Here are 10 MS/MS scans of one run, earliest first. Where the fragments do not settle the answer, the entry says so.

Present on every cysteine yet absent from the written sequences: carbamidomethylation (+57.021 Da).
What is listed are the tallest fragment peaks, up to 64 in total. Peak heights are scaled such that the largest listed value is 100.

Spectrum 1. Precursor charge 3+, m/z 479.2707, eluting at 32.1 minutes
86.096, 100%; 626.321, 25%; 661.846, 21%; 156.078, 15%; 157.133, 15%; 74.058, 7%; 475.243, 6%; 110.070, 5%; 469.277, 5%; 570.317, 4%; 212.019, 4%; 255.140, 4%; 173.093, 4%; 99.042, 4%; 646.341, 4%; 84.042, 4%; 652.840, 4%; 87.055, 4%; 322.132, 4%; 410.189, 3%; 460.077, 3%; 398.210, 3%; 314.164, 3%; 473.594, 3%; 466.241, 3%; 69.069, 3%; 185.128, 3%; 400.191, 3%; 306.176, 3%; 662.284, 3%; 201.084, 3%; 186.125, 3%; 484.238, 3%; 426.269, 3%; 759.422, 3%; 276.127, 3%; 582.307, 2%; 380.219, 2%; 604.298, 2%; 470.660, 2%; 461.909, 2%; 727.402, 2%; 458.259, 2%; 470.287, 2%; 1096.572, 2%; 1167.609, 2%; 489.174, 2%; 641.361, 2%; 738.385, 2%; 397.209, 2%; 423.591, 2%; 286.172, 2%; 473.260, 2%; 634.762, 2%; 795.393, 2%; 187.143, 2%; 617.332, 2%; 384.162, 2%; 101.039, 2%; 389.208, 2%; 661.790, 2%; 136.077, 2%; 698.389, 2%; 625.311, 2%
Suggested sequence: no confident match

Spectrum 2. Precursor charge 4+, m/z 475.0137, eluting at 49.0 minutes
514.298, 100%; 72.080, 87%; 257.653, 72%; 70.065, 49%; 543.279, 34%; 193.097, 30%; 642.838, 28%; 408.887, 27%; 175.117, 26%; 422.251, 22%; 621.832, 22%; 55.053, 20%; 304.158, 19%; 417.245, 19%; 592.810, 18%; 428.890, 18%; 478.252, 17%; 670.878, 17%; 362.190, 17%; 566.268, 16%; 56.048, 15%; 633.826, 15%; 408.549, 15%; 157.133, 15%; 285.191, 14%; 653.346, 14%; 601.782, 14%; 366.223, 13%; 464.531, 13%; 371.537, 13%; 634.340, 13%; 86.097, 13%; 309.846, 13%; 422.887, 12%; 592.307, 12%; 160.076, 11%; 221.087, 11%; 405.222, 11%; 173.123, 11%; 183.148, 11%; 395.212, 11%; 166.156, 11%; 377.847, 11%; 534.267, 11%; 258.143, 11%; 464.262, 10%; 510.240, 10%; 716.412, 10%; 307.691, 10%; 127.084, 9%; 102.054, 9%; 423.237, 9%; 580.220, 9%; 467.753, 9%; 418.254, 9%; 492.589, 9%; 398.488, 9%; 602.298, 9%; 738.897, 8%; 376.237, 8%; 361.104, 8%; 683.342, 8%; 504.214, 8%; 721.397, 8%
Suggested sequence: (+43.01)-LKHPEAVHEVTVPIER
ID confidence: 55%
Could also be: LK(+43.01)HPEAVHEVTVPIER, 30%
These differ only in where the modification sits.
Interpreted peaks (top candidate): 70.065 (immonium P), 72.080 (immonium V), 86.097 (immonium L/I), 102.054 (immonium E), 175.117 (y1), 257.653 (y4++), 285.191 (b2), 304.158 (y2), 362.190 (b9+++), 395.212 (b10+++), 405.222 (b3-NH3), 417.245 (y3), 422.251 (b3), 428.890 (b11+++), 478.252 (b8++), 514.298 (y4), 534.267 (b9-NH3++), 592.307 (b10++), 633.826 (b11-H2O++), 642.838 (b11++)

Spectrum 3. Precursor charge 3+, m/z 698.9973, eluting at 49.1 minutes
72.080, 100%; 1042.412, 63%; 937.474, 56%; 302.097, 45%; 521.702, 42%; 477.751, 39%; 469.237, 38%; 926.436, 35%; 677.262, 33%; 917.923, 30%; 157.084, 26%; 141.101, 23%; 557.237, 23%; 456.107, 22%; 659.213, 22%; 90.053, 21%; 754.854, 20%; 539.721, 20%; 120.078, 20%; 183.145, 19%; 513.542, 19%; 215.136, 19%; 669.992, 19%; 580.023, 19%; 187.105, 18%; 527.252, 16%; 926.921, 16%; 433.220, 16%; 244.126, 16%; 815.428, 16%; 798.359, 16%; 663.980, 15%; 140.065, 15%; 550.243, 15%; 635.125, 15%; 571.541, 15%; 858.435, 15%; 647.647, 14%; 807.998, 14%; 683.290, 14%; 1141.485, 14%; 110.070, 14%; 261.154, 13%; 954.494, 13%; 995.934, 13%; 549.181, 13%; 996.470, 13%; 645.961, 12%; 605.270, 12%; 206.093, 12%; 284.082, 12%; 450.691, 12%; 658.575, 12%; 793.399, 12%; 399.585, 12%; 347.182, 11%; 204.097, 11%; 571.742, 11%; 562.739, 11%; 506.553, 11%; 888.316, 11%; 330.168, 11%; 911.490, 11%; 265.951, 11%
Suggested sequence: YREEYGEDVPLRPDDK(+43.01)A
ID confidence: 35%
Interpreted peaks: 72.080 (immonium V), 90.053 (y1), 244.126 (y2-NH3), 261.154 (y2), 302.097 (int(GED)), 469.237 (y8-NH3++), 477.751 (y8++), 521.702 (b8++), 562.739 (b9-NH3++), 917.923 (b15++), 937.474 (y8-NH3), 954.494 (y8), 1042.412 (b8), 1141.485 (b9)

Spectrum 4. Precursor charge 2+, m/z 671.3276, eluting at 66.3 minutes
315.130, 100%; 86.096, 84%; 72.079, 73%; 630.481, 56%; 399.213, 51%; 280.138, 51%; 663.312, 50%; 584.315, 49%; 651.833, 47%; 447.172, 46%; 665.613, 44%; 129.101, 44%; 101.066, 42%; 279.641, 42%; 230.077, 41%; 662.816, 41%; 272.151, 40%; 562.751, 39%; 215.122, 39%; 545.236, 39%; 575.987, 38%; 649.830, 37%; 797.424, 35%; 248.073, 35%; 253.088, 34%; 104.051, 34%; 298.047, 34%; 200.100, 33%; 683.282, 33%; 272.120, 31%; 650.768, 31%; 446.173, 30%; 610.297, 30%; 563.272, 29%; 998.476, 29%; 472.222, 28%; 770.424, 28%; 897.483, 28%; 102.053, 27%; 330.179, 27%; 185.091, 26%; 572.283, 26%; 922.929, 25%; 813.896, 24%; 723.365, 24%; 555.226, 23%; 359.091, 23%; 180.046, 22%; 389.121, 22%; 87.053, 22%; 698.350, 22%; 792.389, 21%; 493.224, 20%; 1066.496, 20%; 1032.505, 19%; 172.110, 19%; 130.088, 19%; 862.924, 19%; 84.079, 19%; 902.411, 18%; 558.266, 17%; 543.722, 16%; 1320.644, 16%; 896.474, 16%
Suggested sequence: (+43.01)-GVDMVVDHIGEK
ID confidence: 80%
Interpreted peaks: 72.079 (immonium V), 86.096 (immonium L/I), 104.051 (immonium M), 129.101 (y1-H2O), 130.088 (y1-NH3), 172.110 (a2), 200.100 (b2), 315.130 (b3), 399.213 (y7++), 446.173 (b4), 545.236 (b5), 563.272 (y10-NH3++), 662.816 (precursor-NH3++), 663.312 (precursor-NH3++ M+1), 698.350 (y6), 797.424 (y7), 896.474 (y8), 1066.496 (b10)

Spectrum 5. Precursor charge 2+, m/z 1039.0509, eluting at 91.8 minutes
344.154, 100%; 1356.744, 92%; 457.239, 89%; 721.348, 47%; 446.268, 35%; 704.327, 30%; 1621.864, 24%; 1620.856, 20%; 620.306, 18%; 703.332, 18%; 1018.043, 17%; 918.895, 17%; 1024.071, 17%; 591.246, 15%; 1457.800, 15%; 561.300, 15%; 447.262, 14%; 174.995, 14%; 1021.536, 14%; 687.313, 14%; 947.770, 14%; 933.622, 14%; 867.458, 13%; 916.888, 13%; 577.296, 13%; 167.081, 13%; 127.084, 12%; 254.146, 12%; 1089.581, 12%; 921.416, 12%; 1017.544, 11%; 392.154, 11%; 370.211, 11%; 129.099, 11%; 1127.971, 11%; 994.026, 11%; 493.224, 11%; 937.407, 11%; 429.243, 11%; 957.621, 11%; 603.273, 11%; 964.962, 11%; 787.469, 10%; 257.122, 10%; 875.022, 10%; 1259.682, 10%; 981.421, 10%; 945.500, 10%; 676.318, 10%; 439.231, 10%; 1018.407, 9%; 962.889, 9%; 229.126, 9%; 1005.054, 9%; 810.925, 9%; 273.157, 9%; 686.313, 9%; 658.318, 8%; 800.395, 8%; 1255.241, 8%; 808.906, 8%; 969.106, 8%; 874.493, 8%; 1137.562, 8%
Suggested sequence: (+43.01)-DGKIYTPGLSQSILDGITR
ID confidence: 80%
Could also be: DGK(+43.01)IYTPGLSQSILDGITR, 10%
These differ only in where the modification sits.
Interpreted peaks (top candidate): 344.154 (b3), 429.243 (y4-NH3), 439.231 (b4-H2O), 446.268 (y4), 457.239 (b4), 561.300 (y5), 603.273 (b5-NH3), 620.306 (b5), 703.332 (b6-H2O), 704.327 (b6-NH3), 721.348 (b6), 787.469 (y7), 800.395 (b7-H2O), 810.925 (y15++), 874.493 (y8), 1089.581 (y10), 1259.682 (y12), 1356.744 (y13), 1457.800 (y14), 1620.856 (y15), 1621.864 (y15 M+1)

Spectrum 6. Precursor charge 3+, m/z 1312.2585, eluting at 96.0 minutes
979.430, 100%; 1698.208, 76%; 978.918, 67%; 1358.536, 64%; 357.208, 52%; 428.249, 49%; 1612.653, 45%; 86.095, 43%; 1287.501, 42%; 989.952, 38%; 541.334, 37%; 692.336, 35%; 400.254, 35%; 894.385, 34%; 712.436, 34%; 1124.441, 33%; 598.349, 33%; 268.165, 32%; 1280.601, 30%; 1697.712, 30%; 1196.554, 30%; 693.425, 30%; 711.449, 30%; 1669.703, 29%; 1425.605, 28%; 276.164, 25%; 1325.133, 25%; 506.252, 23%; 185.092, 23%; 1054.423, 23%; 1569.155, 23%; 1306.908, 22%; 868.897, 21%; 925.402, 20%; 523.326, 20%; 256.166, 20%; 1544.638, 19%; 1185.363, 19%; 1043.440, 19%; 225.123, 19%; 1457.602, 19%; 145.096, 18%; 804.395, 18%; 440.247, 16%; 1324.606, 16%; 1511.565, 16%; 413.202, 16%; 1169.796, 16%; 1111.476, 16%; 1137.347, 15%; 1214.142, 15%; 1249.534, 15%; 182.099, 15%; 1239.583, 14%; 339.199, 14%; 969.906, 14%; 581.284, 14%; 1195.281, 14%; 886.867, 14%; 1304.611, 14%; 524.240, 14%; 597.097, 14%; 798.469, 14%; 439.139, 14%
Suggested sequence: ATLAALGLSDGDQSGEVELEPSVESVAYDDSDWTETR and a sodium ion in place of a proton (+21.982 Da), position not fixed by the fragments
ID confidence: 90%
Interpreted peaks: 86.095 (immonium L/I), 145.096 (a2), 185.092 (int(PS)), 256.166 (int(LAA)), 268.165 (b3-H2O), 276.164 (y2), 339.199 (b4-H2O), 357.208 (b4), 400.254 (a5), 413.202 (int(EPSV)), 428.249 (b5), 506.252 (y4), 523.326 (b6-H2O), 541.334 (b6), 598.349 (b7), 692.336 (y5), 693.425 (b8-H2O), 798.469 (b9), 886.867 (y15++), 894.385 (y7), 969.906 (y17-H2O++), 978.918 (y17++), 1043.440 (y18++), 1124.441 (y9), 1196.554 (b13-NH3), 1287.501 (y10), 1358.536 (y11), 1425.605 (y25++), 1457.602 (y12), 1544.638 (y13), 1569.155 (y28++), 1612.653 (y29++), 1697.712 (y31++), 1698.208 (y31++ M+1)

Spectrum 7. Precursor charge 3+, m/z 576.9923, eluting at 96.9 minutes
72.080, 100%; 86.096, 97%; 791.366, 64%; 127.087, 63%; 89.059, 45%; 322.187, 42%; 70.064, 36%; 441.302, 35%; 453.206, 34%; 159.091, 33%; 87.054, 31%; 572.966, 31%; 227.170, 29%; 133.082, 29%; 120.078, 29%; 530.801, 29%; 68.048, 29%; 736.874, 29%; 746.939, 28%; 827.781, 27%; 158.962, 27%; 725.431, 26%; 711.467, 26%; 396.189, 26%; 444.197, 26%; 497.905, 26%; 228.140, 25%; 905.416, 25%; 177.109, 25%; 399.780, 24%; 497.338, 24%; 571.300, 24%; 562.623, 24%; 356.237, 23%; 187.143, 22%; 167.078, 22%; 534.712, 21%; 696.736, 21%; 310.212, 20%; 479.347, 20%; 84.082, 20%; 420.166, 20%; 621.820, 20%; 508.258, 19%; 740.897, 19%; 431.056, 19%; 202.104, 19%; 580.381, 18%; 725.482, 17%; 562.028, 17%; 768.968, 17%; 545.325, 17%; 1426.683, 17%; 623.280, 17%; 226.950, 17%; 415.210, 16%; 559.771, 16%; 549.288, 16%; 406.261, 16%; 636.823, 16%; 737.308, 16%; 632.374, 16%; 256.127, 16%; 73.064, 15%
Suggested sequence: ITLLK(+43.01)VINPADADFR
ID confidence: 40%
Interpreted peaks: 70.064 (immonium P), 72.080 (immonium V), 86.096 (immonium L/I), 87.054 (immonium N), 120.078 (immonium F), 187.143 (a2), 310.212 (b3-H2O), 322.187 (y2), 356.237 (b6++), 396.189 (y7++), 441.302 (b4), 444.197 (y8-H2O++), 453.206 (y8++), 508.258 (y4), 623.280 (y5), 711.467 (b6), 791.366 (y7), 905.416 (y8)

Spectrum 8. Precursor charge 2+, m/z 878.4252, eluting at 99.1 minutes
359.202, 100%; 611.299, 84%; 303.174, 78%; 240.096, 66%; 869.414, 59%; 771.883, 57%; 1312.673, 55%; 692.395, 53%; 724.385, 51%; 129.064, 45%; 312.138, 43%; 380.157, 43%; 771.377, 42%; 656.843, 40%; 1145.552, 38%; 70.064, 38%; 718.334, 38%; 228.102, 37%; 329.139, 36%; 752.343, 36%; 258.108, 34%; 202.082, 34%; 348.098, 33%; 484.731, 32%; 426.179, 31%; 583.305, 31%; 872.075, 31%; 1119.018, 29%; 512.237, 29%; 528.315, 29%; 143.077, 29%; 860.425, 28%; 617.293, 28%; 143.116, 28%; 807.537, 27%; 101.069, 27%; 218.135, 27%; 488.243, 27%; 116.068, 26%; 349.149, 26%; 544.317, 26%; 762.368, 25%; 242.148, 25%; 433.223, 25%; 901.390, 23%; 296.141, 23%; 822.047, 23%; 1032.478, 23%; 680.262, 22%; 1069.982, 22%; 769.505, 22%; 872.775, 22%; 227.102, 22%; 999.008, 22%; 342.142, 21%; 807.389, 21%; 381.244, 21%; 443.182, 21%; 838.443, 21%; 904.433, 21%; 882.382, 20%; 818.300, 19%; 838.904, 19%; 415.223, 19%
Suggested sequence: (+27.99)-VSPEAVLQWTEEPSR
ID confidence: 65%
Could also be: VS(+27.99)PEAVLQWTEEPSR, 20%
These differ only in where the modification sits.
Interpreted peaks (top candidate): 70.064 (immonium P), 101.069 (immonium Q), 359.202 (y3), 488.243 (y4), 512.237 (b5), 583.305 (a6), 611.299 (b6), 617.293 (y5), 718.334 (y6), 724.385 (b7), 762.368 (y13-H2O++), 771.377 (y13++), 771.883 (y13++ M+1), 869.414 (precursor-H2O++), 1032.478 (y8), 1145.552 (y9)

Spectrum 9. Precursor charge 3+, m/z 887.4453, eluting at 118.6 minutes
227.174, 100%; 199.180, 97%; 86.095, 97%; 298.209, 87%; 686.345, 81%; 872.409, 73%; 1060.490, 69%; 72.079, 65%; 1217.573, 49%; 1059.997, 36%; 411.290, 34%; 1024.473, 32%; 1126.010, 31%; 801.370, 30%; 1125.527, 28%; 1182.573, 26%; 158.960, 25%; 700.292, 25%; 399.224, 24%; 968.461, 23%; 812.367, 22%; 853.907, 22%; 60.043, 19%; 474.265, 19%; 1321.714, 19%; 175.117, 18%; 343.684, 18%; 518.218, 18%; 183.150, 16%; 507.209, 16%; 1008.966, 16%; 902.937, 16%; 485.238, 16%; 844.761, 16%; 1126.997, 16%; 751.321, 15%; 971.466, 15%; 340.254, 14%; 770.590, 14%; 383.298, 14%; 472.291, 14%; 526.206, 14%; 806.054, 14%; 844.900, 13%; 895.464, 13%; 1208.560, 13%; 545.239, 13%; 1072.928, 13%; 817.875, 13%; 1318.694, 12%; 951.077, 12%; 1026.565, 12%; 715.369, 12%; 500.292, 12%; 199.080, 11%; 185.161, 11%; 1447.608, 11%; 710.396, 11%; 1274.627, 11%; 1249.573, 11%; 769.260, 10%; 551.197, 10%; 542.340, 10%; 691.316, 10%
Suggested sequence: LLALMANEVAGLVENEVADPDAIDR, carrying a sodium ion in place of a proton (+21.982 Da) at an undetermined site
ID confidence: 90%
Interpreted peaks: 72.079 (immonium V), 86.095 (immonium L/I), 175.117 (y1), 199.180 (a2), 227.174 (b2), 298.209 (b3), 343.684 (y6++), 383.298 (a4), 411.290 (b4), 474.265 (y4), 542.340 (b5), 686.345 (y6), 710.396 (b7-NH3), 801.370 (y7), 817.875 (y15++), 844.900 (y16-NH3++), 872.409 (y8), 902.937 (y17++), 971.466 (y9), 1024.473 (y19++), 1026.565 (b10), 1059.997 (y20++), 1060.490 (y20++ M+1), 1125.527 (y21++), 1208.560 (y23-H2O++), 1217.573 (y23++), 1447.608 (y13-NH3)

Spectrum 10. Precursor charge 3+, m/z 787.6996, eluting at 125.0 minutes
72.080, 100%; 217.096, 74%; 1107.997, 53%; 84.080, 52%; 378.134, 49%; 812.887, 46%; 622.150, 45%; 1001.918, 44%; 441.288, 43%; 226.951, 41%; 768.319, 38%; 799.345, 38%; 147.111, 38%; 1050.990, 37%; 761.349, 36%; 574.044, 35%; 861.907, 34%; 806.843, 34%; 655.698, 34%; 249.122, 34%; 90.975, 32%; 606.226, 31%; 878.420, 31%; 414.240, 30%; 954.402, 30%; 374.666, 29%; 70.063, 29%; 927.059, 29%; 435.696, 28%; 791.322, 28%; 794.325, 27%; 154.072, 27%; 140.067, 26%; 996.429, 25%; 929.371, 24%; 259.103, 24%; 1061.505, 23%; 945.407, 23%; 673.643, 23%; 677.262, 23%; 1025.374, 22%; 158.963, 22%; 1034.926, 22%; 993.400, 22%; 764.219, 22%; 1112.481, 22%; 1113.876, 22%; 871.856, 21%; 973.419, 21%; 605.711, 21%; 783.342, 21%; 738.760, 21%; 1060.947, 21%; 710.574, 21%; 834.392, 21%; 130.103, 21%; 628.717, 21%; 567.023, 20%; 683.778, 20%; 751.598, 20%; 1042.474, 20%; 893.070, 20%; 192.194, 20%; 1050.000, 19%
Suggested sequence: not identified

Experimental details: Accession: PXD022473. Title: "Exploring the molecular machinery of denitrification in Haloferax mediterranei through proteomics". The specimen is from Haloferax mediterranei ATCC 33500. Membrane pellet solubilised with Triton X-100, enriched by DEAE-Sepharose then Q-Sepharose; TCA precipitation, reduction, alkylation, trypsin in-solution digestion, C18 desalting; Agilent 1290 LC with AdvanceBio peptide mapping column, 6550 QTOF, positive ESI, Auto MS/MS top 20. Sample conditions: strain: R-4 (ATCC 33500); material: membrane fraction (detergent micelles); genotype: wild type; treatment: anaerobic with 50 mM nitrate (denitrifying); time: 6 days anaerobic incubation; medium: 20% salt water with 0.5% yeast extract; extract: Triton X-100 solubilised membrane proteins; method: reversed-phase peptide LC, positive ESI QTOF, Auto MS/MS. Digestion was done with trypsin. The spectra were recorded with CID fragmentation.